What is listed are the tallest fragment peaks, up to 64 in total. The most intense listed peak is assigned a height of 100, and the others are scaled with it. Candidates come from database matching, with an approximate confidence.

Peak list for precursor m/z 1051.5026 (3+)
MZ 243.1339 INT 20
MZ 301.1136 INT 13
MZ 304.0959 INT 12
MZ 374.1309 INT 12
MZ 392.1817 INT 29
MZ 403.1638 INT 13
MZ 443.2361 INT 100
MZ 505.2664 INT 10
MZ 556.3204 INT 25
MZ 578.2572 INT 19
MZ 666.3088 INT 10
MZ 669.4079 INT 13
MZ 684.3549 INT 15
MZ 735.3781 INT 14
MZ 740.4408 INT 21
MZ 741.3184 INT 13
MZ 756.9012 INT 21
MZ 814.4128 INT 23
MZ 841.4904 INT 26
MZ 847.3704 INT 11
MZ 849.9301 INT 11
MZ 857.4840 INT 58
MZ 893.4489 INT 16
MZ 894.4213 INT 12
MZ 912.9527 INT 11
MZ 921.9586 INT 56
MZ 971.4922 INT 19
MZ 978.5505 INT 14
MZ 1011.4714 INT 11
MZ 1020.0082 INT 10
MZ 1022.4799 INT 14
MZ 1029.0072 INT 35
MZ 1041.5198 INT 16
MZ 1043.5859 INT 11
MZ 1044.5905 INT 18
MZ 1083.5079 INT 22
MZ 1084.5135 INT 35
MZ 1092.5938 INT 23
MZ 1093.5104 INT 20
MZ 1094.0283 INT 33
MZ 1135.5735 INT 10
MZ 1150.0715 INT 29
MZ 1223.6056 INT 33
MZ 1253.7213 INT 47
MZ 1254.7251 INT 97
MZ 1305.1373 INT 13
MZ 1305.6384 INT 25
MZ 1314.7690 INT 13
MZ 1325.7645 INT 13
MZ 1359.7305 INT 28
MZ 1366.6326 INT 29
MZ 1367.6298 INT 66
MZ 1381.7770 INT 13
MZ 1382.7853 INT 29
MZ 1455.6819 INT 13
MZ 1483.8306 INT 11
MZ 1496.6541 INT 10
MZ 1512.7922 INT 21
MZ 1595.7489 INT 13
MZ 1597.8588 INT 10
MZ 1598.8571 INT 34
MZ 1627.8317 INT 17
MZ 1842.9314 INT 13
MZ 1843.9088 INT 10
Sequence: LEGNEYFLEDVGSAN(+0.98)GTYVNHTALLPGNR isolated at M+1
Chance of being right: 0.60
Other contenders: LEGN(+0.98)EYFLEDVGSAN(+0.98)GTYVNHTALLPGNR (0.25)
Deamidation and a 13C precursor both add about 1 Da.
Species: Synechocystis sp.
Fragment assignments for the first candidate: 443.2361 y4+ | 921.9586 y18++ | 1029.0072 y20++ | 1084.5135 y21-H2O++ | 1223.6056 y23++ | 1150.0715 y22++ | 841.4904 y8+ | 1305.6384 y24++ iso1 | 556.3204 y5+ | 1092.5938 y10+ | 814.4128 y15++ | 756.9012 y14++ | 1512.7922 y14+ | 740.4408 y7+ | 243.1339 b2+ | 971.4922 y19++ | 1627.8317 y15+ | 893.4489 y17++ | 978.5505 y9+ | 1305.1373 y24++ | 301.1136 int EGN | 669.4079 y6+ | 912.9527 y18-H2O++ | 849.9301 y16++ | 1020.0082 y20-H2O++

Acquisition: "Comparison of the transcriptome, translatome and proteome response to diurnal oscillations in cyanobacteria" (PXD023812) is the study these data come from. In terms of species, the sample is from Synechocystis sp. PCC 6803 substr. GT-I. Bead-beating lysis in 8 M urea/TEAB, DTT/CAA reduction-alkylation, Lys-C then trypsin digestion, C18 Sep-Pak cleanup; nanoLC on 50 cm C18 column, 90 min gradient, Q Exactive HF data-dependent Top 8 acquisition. Sample conditions: strain: PCC 6803 substrain GT-I; material: cells; medium: BG-11; setting: turbidostat photobioreactor, artificial day-night light regime, 7% CO2. The proteins had been digested by trypsin. Fragmentation: HCD; instrument: Q Exactive HF.